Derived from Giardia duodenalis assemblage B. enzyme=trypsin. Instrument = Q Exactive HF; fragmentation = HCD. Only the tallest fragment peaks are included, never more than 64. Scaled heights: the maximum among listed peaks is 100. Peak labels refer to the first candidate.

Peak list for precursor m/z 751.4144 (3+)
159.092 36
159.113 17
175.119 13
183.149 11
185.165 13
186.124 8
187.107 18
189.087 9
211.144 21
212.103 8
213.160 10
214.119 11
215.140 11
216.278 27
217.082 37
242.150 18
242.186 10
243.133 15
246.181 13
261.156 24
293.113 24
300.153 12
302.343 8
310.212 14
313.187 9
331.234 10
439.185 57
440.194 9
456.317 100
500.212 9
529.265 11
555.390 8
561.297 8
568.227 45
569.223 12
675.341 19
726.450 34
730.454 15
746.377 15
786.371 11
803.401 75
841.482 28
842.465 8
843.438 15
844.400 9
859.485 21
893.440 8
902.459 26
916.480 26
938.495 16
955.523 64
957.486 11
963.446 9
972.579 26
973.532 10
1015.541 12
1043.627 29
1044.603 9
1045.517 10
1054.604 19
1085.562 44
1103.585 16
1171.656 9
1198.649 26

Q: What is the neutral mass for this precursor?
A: M = (m/z − 1.00728) × 3 = 2251.221 Da.

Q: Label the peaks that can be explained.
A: 159.09 = imm. W, 242.19 = b2+, 246.18 = y2+, 310.21 = VPL internal, 456.32 = y4+, 555.39 = y5+, 726.45 = y7+, 841.48 = y8+, 843.44 = b7+, 938.50 = b8-H2O+, 955.52 = y9+, 1054.60 = y10+, 1085.56 = b9+, 1198.65 = b10+

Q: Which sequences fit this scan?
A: IKTGEQWLELVNDGNVPLVK - 99%

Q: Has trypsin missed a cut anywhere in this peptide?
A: The chain stayed uncut after K2, which makes 1.

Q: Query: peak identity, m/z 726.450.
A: The m/z 726.450 peak is y7+, meaning the last 7 residues (GNVPLVK), charge 1+.